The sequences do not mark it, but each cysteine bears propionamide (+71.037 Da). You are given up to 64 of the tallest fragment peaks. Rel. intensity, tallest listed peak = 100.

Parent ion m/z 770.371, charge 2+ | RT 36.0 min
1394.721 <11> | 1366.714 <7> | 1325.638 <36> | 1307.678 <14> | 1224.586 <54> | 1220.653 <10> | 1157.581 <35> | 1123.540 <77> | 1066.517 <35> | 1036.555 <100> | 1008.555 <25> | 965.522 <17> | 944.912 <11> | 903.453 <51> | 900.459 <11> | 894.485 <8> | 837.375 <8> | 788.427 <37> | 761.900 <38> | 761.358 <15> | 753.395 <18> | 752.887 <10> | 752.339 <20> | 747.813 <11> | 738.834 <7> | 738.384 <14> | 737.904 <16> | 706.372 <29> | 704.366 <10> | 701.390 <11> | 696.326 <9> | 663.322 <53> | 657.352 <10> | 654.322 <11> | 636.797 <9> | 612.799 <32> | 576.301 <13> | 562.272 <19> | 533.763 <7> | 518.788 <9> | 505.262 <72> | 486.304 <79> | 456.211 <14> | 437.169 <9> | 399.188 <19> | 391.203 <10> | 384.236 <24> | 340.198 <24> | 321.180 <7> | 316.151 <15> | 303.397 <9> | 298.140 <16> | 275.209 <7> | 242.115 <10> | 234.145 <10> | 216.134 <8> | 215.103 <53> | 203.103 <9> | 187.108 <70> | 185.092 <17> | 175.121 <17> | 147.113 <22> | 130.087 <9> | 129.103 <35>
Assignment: DVTTGYDSSQPNKK
Reliability: confident, 99%
Modified residues: none | Chemical formula: C64H102N18O26 | Monoisotopic mass: 1538.7213 Da | Intensity explained: 56% | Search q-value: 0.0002 | From protein: Glucose 1,6-bisphosphate synthase (PGM2L1, Q6PCE3) | Protein positions: 530-543 | Taxon: Homo sapiens | Order not shown by the fragments: D1-V2, S9-Q10, P11-N12
Peak identities:
y1 +K: 147.113
y2 +K: 275.209
y4 +PN: 486.304
y6 +SQ: 701.390
y7 +S: 788.427
y8 +D: 903.453
y9 +Y: 1066.517
y9(2+): 533.763
y10 +G: 1123.540
y10(2+): 562.272
y11 +T: 1224.586
y11(2+): 612.799
y12 +T: 1325.638
y12(2+): 663.322
b2 +DV: 215.103
b3 +T: 316.151
y1-H2O: 129.103
y1-NH3: 130.087
y12-H2O(2+): 654.322
b3-H2O: 298.140
b4-H2O: 399.188
b5-H2O: 456.211
a2: 187.108
prec-H2O(2+): 761.358
int TT-H2O: 185.092
int TT: 203.103
int PNK: 340.198
int TGYD: 437.169

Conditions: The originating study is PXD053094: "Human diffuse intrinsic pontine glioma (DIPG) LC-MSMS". The sample was taken from Homo sapiens. Recorded for this sample: material: anti-Flag immunoprecipitate from whole-cell lysate; extract: Flag affinity pull-down, SDS-PAGE gel bands. The sample was digested using trypsin. MS/MS on Q Exactive HF, fragmentation by HCD.